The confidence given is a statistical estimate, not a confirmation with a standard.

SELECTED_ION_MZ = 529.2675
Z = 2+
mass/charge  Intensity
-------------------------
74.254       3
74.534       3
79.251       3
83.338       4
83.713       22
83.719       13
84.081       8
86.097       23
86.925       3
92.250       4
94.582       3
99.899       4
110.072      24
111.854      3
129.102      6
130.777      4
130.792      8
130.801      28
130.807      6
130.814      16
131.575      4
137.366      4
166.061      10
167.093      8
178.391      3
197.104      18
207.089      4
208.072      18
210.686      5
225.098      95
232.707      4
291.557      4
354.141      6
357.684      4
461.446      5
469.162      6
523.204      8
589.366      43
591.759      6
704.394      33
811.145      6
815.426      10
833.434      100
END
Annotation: y5 (589.366); y6 (704.394); y7 (833.434); b2 (225.098); b3 (354.141); b4 (469.162); y7-H2O (815.426); b2-H2O (207.089); a2 (197.104); imm. L/I (86.097); imm. H (110.072)
Best hit: SHEDSRTLL
Probability correct: 90%
Not ruled out: none
Modifications: none
Calculated monoisotopic mass: 1056.5200 Da
Error: +0.4 ppm
Share of listed intensity explained: 61%
Bond coverage: 3 of 8
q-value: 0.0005

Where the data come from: The sample under study is from Homo sapiens. The sample: material: leukemic blasts; clinical group: acute myeloid leukemia; extract: MHC class I peptides. Protease: none. Acquired on Q Exactive HF.